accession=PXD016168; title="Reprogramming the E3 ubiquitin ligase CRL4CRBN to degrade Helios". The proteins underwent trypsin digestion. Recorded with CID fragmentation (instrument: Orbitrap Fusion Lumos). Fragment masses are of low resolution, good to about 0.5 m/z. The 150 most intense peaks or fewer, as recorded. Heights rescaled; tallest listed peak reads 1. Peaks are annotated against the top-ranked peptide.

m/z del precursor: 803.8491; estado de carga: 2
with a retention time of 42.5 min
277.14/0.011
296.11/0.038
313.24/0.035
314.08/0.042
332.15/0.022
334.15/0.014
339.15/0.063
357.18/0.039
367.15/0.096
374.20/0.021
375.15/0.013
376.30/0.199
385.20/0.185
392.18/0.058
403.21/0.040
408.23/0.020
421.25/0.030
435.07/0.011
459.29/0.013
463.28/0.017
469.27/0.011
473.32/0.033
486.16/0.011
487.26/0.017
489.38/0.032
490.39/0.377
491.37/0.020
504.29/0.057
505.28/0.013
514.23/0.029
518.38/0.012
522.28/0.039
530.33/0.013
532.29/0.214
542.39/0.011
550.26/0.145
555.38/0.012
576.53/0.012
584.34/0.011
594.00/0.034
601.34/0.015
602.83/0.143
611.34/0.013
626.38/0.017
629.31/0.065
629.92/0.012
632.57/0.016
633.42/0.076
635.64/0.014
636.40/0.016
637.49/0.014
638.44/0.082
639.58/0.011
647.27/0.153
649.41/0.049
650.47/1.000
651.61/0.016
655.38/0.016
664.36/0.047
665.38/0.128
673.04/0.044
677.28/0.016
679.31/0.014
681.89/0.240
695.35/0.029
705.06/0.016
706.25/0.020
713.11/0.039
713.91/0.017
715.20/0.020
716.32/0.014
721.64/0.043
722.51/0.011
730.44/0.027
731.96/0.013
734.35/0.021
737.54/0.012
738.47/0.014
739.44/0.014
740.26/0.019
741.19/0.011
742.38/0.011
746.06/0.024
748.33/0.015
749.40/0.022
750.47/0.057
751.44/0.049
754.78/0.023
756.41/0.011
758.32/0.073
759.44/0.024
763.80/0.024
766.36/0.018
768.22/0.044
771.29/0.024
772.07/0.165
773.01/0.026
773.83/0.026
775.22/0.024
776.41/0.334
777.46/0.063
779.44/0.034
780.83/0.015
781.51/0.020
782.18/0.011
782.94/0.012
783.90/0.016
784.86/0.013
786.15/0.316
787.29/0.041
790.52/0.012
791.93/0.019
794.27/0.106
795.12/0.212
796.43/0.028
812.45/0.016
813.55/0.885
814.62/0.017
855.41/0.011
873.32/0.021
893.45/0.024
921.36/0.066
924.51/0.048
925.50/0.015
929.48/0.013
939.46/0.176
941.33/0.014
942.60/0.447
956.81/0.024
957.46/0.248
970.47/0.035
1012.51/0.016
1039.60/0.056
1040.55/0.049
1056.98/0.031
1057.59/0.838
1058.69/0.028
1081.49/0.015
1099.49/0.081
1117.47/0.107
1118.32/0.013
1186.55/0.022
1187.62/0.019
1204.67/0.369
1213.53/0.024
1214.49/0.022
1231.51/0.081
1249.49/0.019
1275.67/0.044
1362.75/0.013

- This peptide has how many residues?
  It contains 11 residues.

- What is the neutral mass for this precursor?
  Computed: 1605.684 Da. Method: (m/z − 1.00728) × 2.

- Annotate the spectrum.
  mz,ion
376.30,y1 +K[+229.1629]
490.39,y2 +N
650.47,y3 +C[+57.0215]
813.55,y4 +Y
942.60,y5 +E
1057.59,y6 +D
1204.67,y7 +F
602.83,y7(2+)
1275.67,y8 +A
638.44,y8(2+)
681.89,y9(2+) +S
332.15,b3 +EDS
403.21,b4 +A
550.26,b5 +F
665.38,b6 +D
794.27,b7 +E
957.46,b8 +Y
1117.47,b9 +C[+57.0215]
1231.51,b10 +N
473.32,y2-NH3
633.42,y3-NH3
796.43,y4-NH3
924.51,y5-H2O
1039.60,y6-H2O
1186.55,y7-H2O
385.20,b4-H2O
532.29,b5-H2O
647.27,b6-H2O
776.41,b7-H2O
939.46,b8-H2O
1099.49,b9-H2O
1213.53,b10-H2O
522.28,a5
795.12,precursor-H2O(2+)
491.37,y2 13C
651.61,y3 13C
777.46,b7-H2O 13C
814.62,y4 13C
1058.69,y6 13C
1118.32,b9 13C

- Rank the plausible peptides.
  EDSAFDEYC[+57.0215]NK[+229.1629]
Confidence in the match: near certain